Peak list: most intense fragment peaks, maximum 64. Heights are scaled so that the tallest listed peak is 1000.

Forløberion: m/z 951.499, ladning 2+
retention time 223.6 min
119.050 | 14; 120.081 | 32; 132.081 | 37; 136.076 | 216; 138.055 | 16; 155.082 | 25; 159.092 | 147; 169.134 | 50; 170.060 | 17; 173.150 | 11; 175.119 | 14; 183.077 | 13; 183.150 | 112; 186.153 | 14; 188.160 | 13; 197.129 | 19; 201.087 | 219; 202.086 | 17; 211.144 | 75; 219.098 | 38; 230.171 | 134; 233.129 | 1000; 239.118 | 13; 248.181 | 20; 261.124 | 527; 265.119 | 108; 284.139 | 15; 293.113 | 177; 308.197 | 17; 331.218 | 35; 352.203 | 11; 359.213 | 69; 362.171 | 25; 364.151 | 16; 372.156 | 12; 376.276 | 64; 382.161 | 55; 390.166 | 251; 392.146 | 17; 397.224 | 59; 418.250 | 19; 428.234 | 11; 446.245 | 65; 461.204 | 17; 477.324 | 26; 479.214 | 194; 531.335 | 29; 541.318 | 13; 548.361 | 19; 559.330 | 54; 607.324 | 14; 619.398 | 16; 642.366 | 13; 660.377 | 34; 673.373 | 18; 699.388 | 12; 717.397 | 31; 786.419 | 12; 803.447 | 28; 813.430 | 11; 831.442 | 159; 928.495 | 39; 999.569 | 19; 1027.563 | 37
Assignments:
mz,ion
219.098,y2+ +EA
382.161,y3+ +Y
479.214,y4+ +P
359.213,b1+ +(tmt)-E
446.245,b2+ +S
559.330,b3+ +L
660.377,b4+ +T
717.397,b5+ +G
831.442,b6+ +N
928.495,b7+ +P
1027.563,b8+ +V
201.087,y2-H2O+
364.151,y3-H2O+
461.204,y4-H2O+
428.234,b2-H2O+
541.318,b3-H2O+
642.366,b4-H2O+
699.388,b5-H2O+
813.430,b6-H2O+
331.218,a1+
418.250,a2+
531.335,a3+
803.447,a6+
999.569,a8+
308.197,internal-PLP
372.156,internal-PYE-H2O
390.166,internal-PYE
397.224,internal-WPL
136.076,imm(Y)
159.092,imm(W)
230.171,cleaved tag
Best match: (tmt)-ESLTGNPVWPLPYEA
Conf.: 99%
Formula: C86[13C]4H133N18[15N]O26 | Share of listed intensity explained: 44% | Measured neutral mass: 1900.983 Da

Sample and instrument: Species sampled: Emiliania huxleyi. Digest: trypsin. Measured on Q Exactive HF (HCD).